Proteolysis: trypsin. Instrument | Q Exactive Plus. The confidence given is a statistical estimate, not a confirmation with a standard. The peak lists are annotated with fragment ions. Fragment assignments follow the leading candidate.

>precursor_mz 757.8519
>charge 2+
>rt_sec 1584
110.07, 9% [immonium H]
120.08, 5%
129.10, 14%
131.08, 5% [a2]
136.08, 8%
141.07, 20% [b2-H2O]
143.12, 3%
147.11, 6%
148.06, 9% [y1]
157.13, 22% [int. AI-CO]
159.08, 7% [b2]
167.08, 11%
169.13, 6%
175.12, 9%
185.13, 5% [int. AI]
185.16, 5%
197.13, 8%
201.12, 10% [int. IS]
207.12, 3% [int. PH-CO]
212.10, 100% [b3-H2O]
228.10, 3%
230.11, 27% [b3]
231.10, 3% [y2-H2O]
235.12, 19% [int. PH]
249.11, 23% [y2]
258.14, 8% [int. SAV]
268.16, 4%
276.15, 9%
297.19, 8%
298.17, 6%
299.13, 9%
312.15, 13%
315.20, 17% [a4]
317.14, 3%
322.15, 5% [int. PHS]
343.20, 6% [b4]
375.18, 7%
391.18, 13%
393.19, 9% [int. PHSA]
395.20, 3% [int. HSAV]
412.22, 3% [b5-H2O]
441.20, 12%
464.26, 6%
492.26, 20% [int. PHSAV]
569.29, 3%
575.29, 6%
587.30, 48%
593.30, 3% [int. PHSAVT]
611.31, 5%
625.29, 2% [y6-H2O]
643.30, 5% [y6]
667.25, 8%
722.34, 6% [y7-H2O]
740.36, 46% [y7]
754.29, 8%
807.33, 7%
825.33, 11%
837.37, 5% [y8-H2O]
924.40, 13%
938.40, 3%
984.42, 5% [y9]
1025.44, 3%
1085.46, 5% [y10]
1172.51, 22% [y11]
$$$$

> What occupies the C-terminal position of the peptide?
Glutamate, symbol E.

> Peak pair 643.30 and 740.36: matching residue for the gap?
The spacing of 97.06 matches proline (P), whose residue mass is 97.05.

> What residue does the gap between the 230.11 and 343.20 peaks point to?
A residue mass of 113.08, that of leucine or isoleucine (L/I), matches the observed gap of 113.09.

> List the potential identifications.
#1 GTAISTEDPHSAVTE (secure, 99%)

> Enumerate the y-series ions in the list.
y1, y2, y6, y7, y9, y10 and y11.

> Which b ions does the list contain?
b2, b3 and b4.

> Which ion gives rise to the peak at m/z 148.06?
m/z 148.06 = y1; the last residue (E), charge 1+.

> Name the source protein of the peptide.
Transmembrane protein (PHATRDRAFT_46602, B7G1T9), residues 245 to 259.